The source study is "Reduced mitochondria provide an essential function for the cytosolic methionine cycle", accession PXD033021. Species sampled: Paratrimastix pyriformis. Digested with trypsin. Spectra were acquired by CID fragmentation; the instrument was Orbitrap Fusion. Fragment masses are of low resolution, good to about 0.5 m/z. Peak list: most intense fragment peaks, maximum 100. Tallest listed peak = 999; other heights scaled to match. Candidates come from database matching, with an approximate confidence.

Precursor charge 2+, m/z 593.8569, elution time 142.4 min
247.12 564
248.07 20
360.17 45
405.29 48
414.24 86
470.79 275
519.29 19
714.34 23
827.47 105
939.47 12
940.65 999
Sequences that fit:
1. (+229.16)-LAAAGTIIPM (0.90)
PTMs: a TMT 6/10/11-plex tag on the N-terminus; Precursor error: -0.1 ppm; Matched intensity: 83%; Bonds covered: 4 of 9; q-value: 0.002; Protein match: 60S ribosomal protein L10a (PAPYR_5675, A0ABQ8UKK6); Protein's organism: Paratrimastix pyriformis; Peptide ends: one end was not made by the enzyme
Peak labels: y2 = 247.12, y3 = 360.17, b2 = 414.24, b6 = 714.34, b7 = 827.47, b8 = 940.65